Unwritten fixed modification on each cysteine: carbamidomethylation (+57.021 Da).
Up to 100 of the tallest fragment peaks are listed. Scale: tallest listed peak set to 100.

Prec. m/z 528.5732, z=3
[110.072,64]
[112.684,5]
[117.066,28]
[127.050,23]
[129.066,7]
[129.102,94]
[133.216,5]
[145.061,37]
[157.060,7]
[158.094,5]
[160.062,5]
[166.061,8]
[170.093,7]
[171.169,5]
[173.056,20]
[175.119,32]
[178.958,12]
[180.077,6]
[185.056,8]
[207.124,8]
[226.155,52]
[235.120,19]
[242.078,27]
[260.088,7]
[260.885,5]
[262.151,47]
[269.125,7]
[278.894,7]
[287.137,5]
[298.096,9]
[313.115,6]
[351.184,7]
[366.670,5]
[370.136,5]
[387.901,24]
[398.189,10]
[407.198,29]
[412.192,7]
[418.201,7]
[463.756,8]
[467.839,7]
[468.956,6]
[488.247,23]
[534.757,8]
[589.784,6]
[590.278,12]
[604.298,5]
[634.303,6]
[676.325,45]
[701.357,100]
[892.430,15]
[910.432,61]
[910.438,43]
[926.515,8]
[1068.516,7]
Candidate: GSDGAQSAPHSTPESR - 99%
Modified residues: none
Theoretical neutral mass: 1582.6972 Da
Bond coverage: 10 of 15
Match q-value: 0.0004
Neutral mass: 1582.698 Da
Assigned peaks:
ion	m/z
imm. H	110.072
a2	117.066
b2-H2O	127.050
int(GA)	129.066
b2	145.061
y1-NH3	158.094
int(DG)	173.056
y1	175.119
int(PH-CO)	207.124
int(PH)	235.120
b3-H2O	242.078
b3	260.088
y2	262.151
int(AQS-H2O)	269.125
int(AQS)	287.137
b5-H2O	370.136
y7-H2O 2+	398.189
y7 2+	407.198
y4	488.247
y10 2+	534.757
y11-H2O 2+	589.784
y11-NH3 2+	590.278
y12 2+	634.303
y6	676.325
y8-H2O	892.430
y8	910.438
y10	1068.516

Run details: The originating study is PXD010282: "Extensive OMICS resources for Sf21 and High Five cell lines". The study's record names Spodoptera frugiperda and Trichoplusia ni. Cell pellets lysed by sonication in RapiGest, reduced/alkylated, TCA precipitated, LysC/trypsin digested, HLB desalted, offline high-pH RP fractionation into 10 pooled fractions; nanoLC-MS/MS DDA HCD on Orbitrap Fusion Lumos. Enzyme used for proteolysis: trypsin. Multiply charged fragments may be listed at their singly charged m/z, since the data were charge-deconvoluted.